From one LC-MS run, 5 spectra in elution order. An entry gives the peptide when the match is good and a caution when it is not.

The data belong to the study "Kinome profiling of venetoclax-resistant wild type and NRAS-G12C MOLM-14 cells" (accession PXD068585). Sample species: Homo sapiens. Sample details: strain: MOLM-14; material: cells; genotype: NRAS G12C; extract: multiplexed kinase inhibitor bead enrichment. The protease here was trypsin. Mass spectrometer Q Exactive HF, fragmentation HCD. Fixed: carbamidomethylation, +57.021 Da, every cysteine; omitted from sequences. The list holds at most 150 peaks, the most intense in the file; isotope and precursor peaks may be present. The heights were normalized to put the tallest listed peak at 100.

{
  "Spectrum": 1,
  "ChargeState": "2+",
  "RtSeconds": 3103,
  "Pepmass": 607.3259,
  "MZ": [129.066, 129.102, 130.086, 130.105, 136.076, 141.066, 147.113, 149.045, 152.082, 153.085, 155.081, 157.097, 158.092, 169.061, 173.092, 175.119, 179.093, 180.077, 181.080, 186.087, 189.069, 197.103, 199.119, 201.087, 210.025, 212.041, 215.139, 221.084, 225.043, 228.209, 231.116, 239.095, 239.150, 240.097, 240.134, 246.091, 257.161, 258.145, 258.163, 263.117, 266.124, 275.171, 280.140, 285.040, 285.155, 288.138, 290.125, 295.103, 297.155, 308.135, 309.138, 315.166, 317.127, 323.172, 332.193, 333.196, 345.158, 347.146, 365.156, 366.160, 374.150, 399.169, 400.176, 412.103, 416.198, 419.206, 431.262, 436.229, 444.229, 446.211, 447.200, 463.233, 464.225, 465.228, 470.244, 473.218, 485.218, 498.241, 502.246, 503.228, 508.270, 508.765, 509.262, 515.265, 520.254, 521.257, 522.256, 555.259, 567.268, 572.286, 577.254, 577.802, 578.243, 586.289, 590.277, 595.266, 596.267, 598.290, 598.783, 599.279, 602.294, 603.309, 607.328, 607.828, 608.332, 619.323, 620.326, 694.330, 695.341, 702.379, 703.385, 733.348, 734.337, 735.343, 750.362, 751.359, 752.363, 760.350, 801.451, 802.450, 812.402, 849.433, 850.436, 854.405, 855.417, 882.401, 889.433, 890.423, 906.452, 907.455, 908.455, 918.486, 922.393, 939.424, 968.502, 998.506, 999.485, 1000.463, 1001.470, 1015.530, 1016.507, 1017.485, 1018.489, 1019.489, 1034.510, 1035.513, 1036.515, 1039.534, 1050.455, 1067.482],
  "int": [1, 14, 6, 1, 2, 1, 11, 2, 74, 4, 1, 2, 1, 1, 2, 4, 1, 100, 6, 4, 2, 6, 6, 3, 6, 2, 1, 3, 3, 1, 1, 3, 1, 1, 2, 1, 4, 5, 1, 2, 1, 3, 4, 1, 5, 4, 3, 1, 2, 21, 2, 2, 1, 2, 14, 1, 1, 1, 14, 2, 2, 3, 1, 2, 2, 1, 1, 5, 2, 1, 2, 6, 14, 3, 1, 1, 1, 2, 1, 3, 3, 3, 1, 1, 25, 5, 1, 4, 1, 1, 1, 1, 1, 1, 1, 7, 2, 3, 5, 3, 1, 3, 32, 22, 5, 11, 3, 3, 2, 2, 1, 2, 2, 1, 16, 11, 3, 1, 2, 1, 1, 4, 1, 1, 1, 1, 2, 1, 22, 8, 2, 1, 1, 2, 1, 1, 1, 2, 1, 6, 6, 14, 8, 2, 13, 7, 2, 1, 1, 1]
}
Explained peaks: none made
Suggested sequence: no confident match

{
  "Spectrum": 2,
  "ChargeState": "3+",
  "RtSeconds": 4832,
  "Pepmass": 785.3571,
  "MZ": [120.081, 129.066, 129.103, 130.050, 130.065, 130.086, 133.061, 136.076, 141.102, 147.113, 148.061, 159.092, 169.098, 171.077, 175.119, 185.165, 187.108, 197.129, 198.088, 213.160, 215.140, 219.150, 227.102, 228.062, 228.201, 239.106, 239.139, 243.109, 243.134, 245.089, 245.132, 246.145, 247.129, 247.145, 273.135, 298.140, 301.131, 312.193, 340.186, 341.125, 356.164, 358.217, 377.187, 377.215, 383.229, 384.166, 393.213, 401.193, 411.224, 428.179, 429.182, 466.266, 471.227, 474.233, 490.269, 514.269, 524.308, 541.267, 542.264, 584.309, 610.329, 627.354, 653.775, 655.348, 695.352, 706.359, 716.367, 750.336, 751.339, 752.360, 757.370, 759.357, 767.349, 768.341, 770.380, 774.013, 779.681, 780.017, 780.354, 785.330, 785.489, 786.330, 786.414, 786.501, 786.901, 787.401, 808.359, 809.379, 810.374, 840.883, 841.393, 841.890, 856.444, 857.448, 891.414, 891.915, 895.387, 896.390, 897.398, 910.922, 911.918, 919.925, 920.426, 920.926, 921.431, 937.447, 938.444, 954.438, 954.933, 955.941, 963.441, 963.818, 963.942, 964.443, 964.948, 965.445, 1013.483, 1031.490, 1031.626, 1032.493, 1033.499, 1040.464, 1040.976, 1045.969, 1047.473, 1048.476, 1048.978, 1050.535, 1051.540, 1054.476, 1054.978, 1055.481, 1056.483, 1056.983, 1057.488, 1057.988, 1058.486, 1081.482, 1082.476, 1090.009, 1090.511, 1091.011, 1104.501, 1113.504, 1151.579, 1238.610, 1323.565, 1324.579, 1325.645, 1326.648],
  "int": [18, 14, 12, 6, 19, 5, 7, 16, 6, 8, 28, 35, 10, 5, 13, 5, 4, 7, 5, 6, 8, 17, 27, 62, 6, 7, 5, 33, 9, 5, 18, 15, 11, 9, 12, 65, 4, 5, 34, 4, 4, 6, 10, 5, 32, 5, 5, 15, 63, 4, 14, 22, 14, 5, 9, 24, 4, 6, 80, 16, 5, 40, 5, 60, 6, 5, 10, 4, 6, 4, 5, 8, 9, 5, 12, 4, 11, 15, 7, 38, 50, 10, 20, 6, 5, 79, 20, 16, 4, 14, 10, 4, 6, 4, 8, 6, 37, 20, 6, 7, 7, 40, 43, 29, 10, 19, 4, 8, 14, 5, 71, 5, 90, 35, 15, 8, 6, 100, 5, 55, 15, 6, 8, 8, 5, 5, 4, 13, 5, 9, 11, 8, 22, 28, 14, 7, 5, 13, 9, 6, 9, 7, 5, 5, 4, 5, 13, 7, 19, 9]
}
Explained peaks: none made
Suggested sequence: unidentified

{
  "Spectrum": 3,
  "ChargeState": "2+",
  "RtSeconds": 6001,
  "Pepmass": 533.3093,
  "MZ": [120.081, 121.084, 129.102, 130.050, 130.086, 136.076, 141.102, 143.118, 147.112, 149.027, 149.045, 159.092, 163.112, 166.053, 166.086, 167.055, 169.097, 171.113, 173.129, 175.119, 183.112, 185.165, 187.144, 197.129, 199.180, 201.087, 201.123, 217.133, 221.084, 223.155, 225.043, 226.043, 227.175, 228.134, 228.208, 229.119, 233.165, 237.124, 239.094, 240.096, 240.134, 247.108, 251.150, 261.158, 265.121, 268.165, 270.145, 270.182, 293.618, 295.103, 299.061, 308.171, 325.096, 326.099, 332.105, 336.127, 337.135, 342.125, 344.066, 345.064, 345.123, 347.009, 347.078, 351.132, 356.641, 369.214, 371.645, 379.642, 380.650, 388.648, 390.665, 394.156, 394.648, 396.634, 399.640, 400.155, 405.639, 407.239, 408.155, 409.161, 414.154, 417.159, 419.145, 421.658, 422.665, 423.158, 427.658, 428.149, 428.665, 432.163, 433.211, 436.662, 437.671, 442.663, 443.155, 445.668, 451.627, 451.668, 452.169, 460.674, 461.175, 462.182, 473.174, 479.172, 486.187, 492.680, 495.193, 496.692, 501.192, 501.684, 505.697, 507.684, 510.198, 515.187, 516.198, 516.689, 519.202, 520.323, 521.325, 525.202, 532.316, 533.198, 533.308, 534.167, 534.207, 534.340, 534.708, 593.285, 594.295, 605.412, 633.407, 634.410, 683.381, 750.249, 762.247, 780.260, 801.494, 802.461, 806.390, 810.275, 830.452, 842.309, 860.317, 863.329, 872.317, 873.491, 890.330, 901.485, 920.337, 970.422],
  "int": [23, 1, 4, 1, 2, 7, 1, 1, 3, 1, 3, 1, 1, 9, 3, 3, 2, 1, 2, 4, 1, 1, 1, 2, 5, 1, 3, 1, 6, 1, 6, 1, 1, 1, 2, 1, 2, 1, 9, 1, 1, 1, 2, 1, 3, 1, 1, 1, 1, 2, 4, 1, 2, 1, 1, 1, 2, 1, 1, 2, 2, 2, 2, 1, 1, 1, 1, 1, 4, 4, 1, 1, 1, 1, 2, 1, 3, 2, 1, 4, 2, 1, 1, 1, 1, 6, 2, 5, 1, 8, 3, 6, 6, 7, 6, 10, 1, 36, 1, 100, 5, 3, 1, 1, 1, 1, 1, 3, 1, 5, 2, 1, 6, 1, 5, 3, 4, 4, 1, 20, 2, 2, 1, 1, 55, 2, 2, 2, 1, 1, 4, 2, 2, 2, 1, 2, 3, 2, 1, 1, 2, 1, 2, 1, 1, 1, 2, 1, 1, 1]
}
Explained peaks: 166.053: y1; 265.121: y2; 433.211: y4; 251.150: b2; 308.171: b3; 407.239: b4; 520.323: b5; 633.407: b6; 801.494: b8; 201.123: y2-CH4SO; 369.214: y4-CH4SO; 223.155: a2; 605.412: a6; 533.308: prec²⁺; 521.325: b5 M+1; 634.410: b6 M+1
Suggested sequence: HLGVILPAVM(ox) 0.50

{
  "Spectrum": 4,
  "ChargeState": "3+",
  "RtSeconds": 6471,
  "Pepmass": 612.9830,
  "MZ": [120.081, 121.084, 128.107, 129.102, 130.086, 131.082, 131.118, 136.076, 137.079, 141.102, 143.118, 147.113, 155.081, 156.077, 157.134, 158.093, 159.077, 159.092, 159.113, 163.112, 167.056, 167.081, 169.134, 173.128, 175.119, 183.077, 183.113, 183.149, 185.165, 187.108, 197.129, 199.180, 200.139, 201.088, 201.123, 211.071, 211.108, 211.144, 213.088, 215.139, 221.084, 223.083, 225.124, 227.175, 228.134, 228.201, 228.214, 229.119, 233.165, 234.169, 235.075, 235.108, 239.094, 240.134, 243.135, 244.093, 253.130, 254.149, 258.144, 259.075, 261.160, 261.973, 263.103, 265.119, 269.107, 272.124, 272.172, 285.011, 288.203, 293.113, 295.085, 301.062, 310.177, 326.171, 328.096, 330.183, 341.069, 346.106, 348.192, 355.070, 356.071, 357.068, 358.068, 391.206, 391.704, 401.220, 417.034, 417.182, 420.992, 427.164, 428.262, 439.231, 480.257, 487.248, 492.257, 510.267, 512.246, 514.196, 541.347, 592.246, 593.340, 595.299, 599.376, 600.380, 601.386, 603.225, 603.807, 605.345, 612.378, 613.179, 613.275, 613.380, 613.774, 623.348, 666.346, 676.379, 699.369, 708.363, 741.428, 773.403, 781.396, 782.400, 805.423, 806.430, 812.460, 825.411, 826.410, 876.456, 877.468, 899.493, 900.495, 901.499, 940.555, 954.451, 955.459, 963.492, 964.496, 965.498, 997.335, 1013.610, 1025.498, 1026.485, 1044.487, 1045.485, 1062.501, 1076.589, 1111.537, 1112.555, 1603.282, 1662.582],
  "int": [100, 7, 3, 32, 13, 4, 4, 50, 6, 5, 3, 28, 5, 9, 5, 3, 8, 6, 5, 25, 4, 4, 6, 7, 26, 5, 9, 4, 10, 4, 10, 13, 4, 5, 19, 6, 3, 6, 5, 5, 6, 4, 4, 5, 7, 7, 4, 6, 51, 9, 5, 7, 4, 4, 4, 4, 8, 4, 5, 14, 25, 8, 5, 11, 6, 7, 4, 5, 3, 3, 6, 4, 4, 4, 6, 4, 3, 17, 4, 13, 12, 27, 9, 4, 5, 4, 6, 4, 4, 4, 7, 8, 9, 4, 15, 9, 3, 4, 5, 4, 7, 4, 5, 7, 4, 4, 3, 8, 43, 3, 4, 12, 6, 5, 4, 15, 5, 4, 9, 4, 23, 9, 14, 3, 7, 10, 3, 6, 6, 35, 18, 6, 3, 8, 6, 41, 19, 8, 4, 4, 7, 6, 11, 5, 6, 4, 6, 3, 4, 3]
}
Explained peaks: 175.119: y1; 439.231: y3; 510.267: y4; 623.348: y5; 825.411: y7; 954.451: y8; 1025.498: y9; 227.175: b2; 699.369: b7; 812.460: b8; 158.093: y1-NH3; 492.257: y4-H2O; 605.345: y5-H2O; 199.180: a2; 136.076: Imm-Y; 137.079: Imm-Y M+1; 826.410: y7 M+1; 955.459: y8 M+1
Suggested sequence: ILSGDVNLAESDLAYTR 0.95
Mods: none
Calculated monoisotopic mass: 1835.9265 Da
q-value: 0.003
Source protein: Spermine synthase (SMS, P52788)
Specificity: one end was not made by the enzyme

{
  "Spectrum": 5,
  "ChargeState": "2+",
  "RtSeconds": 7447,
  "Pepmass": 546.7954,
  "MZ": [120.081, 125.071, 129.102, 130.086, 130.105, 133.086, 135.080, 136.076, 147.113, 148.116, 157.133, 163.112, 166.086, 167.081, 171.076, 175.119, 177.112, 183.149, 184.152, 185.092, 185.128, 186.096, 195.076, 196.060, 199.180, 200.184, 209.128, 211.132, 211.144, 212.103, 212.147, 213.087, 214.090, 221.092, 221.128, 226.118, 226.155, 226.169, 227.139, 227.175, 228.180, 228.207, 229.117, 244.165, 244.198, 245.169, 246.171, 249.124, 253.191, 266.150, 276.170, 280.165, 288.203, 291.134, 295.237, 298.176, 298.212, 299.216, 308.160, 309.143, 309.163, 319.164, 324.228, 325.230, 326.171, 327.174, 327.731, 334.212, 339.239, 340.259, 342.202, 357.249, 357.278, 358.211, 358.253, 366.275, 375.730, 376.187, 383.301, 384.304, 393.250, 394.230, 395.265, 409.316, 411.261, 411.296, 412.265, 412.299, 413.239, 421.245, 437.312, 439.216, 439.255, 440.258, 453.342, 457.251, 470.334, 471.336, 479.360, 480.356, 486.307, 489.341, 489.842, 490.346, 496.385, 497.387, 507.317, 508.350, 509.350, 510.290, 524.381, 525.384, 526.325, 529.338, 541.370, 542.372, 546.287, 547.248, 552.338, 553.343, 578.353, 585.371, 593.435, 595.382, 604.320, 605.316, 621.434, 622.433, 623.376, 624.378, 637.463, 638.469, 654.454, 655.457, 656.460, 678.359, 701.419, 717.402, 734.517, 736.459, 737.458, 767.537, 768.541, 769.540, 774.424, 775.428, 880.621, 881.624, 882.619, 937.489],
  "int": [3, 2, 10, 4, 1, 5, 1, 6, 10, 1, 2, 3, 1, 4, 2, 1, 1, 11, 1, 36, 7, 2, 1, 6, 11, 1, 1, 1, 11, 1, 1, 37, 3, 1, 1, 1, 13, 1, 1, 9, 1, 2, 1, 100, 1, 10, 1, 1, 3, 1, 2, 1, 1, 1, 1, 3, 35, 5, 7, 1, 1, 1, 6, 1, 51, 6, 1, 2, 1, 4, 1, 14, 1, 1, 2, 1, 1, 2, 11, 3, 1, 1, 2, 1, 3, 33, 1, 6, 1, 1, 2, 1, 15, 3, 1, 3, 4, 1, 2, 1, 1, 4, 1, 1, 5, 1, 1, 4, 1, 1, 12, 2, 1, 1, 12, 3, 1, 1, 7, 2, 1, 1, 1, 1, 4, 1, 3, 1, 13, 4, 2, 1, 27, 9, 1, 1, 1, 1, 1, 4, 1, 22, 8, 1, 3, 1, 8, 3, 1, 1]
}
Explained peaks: 175.119: y1; 457.251: y4; 604.320: y5; 717.402: y6; 774.424: y7; 937.489: y8; 319.164: b2; 376.187: b3; 120.081: Imm-F; 136.076: Imm-Y; 775.428: y7 M+1
Suggested sequence: (ac)-LYGIFPQGR 0.40